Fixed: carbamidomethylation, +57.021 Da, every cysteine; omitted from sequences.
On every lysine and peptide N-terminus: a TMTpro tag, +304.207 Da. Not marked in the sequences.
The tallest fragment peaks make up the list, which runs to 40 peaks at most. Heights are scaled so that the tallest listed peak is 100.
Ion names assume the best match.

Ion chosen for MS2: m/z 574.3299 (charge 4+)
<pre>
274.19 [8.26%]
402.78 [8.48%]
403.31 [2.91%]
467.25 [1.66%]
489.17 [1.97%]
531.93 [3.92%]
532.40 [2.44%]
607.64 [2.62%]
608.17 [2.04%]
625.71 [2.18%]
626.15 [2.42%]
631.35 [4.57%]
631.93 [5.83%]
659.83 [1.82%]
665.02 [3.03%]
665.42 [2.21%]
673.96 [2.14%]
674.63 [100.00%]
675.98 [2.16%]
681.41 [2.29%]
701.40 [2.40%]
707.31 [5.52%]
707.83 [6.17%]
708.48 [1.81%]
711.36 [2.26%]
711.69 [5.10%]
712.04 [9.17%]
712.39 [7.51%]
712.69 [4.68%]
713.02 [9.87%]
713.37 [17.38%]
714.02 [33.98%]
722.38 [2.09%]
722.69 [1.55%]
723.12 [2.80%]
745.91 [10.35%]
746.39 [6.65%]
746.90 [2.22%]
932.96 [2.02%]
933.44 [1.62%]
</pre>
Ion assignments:
y(2)+	274.19
b(4)++	402.78
y(3)+	403.31
y(8)++	631.93
b(12)+++	674.63
y(9)++	681.41
y(6)+	701.40
y(10)++	745.91
b(5)+	933.44
Top candidate: DRLDEVKEQVAEVR
Match confidence: almost certain, 99%
Elemental formula: C86[13C]14H170N24[15N]4O32 | Matched intensity: 48% | Backbone bonds with an ion: 6 of 13 | Stretches of unproven order: D1-D4, K7-E8, Q9-A11, V13-R14

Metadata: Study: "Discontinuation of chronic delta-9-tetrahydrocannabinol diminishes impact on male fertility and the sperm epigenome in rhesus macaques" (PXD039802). The sample comes from Macaca mulatta. Sample details: run type: fraction series; material: seminal fluid; mixed conditions: pre-THC, moderate THC, heavy THC and post-discontinuation samples plus pooled reference. enzyme=trypsin. MS instrument: Orbitrap Fusion. Fragment tolerance: 0.5 m/z.